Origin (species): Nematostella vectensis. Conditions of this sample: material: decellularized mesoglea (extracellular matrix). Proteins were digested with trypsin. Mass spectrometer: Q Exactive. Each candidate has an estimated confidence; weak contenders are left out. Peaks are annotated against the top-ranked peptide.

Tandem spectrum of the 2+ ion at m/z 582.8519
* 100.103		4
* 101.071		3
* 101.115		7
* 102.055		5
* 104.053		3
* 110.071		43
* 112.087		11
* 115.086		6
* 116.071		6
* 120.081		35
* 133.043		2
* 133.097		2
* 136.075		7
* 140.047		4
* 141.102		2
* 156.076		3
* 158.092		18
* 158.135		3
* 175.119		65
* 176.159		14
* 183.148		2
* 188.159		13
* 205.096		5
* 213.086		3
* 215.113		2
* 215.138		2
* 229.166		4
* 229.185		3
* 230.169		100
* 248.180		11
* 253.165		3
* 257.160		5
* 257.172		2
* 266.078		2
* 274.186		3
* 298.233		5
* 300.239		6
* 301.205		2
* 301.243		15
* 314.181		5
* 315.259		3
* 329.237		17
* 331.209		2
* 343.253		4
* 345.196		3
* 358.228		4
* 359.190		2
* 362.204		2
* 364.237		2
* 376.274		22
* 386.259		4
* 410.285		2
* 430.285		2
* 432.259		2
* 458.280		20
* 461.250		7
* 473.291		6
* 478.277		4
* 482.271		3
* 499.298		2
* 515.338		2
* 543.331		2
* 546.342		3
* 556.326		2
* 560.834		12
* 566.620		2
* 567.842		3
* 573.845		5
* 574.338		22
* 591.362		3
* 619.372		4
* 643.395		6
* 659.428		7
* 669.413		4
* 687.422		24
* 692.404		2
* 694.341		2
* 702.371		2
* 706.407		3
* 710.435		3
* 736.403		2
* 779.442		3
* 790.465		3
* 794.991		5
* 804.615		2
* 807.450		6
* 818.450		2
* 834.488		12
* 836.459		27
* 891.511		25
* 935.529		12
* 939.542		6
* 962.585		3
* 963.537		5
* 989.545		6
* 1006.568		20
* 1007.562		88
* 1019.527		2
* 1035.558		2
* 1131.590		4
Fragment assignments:
* 175.119 = y1
* 274.186 = y2
* 331.209 = y3
* 478.277 = y4
* 591.362 = y5
* 692.404 = y6
* 779.442 = y7
* 836.459 = y8
* 329.237 = b1
* 386.259 = b2
* 473.291 = b3
* 574.338 = b4
* 687.422 = b5
* 834.488 = b6
* 891.511 = b7
* 158.092 = y1-NH3
* 257.160 = y2-NH3
* 314.181 = y3-NH3
* 461.250 = y4-NH3
* 818.450 = y8-H2O
* 556.326 = b4-H2O
* 669.413 = b5-H2O
* 301.243 = a1
* 546.342 = a4
* 659.428 = a5
* 573.845 = precursor-H2O++
* 359.190 = internal-GSTI
* 362.204 = internal-TIF
* 112.087 = R-NH3 immonium
* 120.081 = F immonium
* 230.169 = intact tag
Interpretation: [+229.1629]-VGSTIFGVR
Confidence in the match: 99%
Not ruled out: nothing close
Modified residues: a TMT 6/10/11-plex tag on the N-terminus; Theoretical neutral mass: 1163.6865 Da; Mass error: +2.3 ppm; Share of listed intensity explained: 49%; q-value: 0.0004